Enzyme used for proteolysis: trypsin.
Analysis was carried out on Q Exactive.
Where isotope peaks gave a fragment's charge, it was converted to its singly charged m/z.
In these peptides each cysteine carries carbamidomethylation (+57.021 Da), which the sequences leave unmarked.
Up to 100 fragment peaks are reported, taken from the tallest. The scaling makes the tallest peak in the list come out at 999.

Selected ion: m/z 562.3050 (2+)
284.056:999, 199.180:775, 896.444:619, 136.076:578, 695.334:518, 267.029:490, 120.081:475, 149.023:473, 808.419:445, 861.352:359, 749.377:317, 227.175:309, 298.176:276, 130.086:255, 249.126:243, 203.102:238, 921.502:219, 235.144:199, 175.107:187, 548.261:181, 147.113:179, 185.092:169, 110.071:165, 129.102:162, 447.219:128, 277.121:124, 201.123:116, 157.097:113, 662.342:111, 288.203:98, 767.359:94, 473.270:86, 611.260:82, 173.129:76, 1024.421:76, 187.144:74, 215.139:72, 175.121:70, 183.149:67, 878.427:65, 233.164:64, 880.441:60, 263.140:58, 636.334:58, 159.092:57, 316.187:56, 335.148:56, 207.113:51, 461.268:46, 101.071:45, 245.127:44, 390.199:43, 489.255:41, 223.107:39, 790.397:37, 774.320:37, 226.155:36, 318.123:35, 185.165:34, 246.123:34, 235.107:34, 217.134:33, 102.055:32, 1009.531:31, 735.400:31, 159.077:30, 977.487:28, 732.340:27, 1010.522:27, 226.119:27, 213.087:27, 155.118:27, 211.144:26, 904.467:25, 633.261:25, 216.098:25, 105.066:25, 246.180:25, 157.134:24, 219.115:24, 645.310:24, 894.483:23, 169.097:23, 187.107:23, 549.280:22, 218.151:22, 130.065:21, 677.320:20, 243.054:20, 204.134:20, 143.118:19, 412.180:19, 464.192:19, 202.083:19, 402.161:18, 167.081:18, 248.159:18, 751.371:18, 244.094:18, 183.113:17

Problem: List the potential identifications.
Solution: TTILFTGNEK, probability 99%

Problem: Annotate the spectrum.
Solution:
y_1+ +K	147.113
y_3+ +NE	390.199
y_4+ +G	447.219
y_5+ +T	548.261
y_6+ +F	695.334
y_7+ +L	808.419
y_8+ +I	921.502
b_2+ +TT	203.102
b_3+ +I	316.187
b_9+	977.487
y_1-H2O+	129.102
y_1-NH3+	130.086
y_6-H2O+	677.320
y_8-NH3+	904.467
b_2-H2O+	185.092
b_3-H2O+	298.176
a_2+	175.107
TGNE internal	402.161
imm(E)	102.055
imm(F)	120.081

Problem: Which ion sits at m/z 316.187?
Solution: The peak at m/z 316.187 is b_3+: the first 3 residues (TTI), charge 1+.